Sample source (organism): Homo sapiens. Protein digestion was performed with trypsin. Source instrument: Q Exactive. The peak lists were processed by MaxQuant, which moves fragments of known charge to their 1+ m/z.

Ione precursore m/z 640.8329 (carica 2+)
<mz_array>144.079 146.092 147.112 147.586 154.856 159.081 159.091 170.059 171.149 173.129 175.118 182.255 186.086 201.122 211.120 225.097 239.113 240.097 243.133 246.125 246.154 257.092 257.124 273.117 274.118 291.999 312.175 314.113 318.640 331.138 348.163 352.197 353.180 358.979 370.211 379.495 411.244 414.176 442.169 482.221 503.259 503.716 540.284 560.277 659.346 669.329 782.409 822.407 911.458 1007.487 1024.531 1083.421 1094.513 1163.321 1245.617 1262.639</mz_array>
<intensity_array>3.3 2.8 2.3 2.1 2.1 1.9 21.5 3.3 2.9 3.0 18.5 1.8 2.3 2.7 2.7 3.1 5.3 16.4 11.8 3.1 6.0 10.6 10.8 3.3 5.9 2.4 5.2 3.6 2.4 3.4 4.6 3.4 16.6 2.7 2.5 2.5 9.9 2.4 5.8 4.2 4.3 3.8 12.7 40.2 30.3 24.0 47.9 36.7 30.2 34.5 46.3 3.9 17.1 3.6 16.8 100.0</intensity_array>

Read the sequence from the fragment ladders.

The precursor at m/z 640.8329, charge 2+, has a neutral mass of 1279.651 Da.

y-ion ladder, read starting at the C-terminus, from H2O plus a proton (19.018):
y1 175.118: +156.100 = R
y2 312.175: +137.057 = H
y3 411.244: +99.069 = V
y4 540.284: +129.040 = E
y5 669.329: +129.045 = E
y6 782.409: +113.080 = L/I
y7 911.458: +129.049 = E
y8 1024.531: +113.073 = L/I
How far from the last y ion to MH+? 256.13 = a gap consistent with Q + Q

Here is the b series, read from the N-terminus and starting from a proton (1.007):
b2 257.124: +256.117 = a gap consistent with Q + Q
b3 370.211: +113.087 = L/I

Partial sequence: {256.117}LELEEVHR. Any L could be I.

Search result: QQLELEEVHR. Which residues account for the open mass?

256.117 Da is QQ, whose residues add up to 256.117.
Total: 1279.652 Da calculated, 1279.651 Da from the precursor.

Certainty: secure
Labelled peaks:
175.118 → y1
239.113 → b2-H2O
240.097 → b2-NH3
257.124 → b2
312.175 → y2
352.197 → b3-H2O
353.180 → b3-NH3
370.211 → b3
411.244 → y3
482.221 → b4-NH3
540.284 → y4
669.329 → y5
782.409 → y6
911.458 → y7
1024.531 → y8